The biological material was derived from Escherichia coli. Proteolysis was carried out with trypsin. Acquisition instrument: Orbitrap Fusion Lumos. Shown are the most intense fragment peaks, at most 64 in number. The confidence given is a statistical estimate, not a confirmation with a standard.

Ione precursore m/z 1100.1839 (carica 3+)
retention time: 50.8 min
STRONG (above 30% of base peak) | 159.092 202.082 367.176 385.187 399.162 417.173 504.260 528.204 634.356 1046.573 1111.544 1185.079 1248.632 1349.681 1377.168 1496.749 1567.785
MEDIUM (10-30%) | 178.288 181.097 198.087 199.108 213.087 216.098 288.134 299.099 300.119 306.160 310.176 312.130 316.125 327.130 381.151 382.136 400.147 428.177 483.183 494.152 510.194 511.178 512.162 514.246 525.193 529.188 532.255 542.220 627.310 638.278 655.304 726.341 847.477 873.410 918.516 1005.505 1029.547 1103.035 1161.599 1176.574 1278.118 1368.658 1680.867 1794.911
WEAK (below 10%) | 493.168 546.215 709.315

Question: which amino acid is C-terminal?
Residue: lysine (K).

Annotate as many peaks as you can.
[(159.092, "immonium W"), (181.097, "int. PT-H2O"), (198.087, "int. NT-H2O"), (199.108, "int. PT"), (202.082, "b2"), (213.087, "int. PD"), (216.098, "int. NT"), (288.134, "a3"), (299.099, "b3-NH3"), (300.119, "int. PDS"), (310.176, "y2"), (316.125, "b3"), (367.176, "int. PTW-H2O"), (385.187, "int. PTW"), (399.162, "b4-H2O"), (400.147, "b4-NH3"), (417.173, "b4"), (428.177, "int. PDSQ"), (528.204, "b5-H2O"), (529.188, "b5-NH3"), (532.255, "int. PTWF"), (542.220, "int. PDSQN"), (546.215, "b5"), (634.356, "y5"), (655.304, "int. PDSQNL"), (847.477, "y7"), (918.516, "y8"), (1005.505, "y18++"), (1029.547, "y9-NH3"), (1046.573, "y9"), (1103.035, "y20-NH3++"), (1111.544, "y20++"), (1161.599, "y10"), (1176.574, "y21-NH3++"), (1185.079, "y21++"), (1248.632, "y11"), (1278.118, "y22++"), (1349.681, "y12"), (1368.658, "y24-NH3++"), (1377.168, "y24++"), (1496.749, "y13"), (1567.785, "y14"), (1680.867, "y15"), (1794.911, "y16")]

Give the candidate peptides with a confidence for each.
SNNTEPTWFPDSQNLAFTSDQAGRPQVYK
Certainty: firm

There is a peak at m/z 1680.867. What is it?
Ion: y15. m/z: 1680.867. Corresponds to the last 15 residues (LAFTSDQAGRPQVYK), charge 1+.

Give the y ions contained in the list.
y2, y5, y7, y8, y9, y10, y11, y12, y13, y14, y15, y16, y18, y20, y21, y22 and y24.